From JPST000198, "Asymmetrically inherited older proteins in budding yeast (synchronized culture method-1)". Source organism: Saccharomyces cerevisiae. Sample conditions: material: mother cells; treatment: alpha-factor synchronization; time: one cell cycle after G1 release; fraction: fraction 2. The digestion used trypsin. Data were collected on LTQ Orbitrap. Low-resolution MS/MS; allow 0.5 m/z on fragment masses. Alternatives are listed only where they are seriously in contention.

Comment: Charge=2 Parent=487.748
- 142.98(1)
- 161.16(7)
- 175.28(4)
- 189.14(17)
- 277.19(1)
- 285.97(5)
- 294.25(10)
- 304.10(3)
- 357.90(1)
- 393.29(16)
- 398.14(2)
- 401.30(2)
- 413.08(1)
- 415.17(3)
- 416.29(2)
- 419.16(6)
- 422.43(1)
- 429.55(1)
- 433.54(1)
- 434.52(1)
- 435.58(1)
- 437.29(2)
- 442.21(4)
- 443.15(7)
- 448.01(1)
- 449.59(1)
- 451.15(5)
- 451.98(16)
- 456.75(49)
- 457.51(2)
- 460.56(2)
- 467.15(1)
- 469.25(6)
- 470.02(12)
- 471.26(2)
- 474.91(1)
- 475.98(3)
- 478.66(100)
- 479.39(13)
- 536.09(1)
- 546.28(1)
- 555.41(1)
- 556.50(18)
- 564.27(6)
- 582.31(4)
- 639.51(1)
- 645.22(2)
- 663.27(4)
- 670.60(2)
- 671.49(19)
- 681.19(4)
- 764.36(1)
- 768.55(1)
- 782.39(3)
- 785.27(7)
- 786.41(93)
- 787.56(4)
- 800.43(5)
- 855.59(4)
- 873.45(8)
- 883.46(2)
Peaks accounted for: a2 161.16, b2 189.14, y2 294.25, b3 304.10, y3 393.29, b4-H2O 401.30, b4 419.16, parent-H2O(2+) 478.66, y4 556.50, b5-H2O 564.27, b5 582.31, b6-H2O 663.27, y5 671.49, b6 681.19, y6 786.41, y6 M+1 787.56, y7-H2O 855.59, y7 873.45
Top candidate: TSDDYVLR[Label:13C(6)]
Est. probability: 0.99
Modified residues: a heavy SILAC label on R8 | Molecular formula: C35[13C]6H65N11O16 | Calculated mass: 973.4812 Da | Share of listed intensity explained: 64% | Bonds covered: 6 of 7 | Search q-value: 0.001 | Measured neutral mass: 973.481 Da | Stretches of unproven order: L7-R8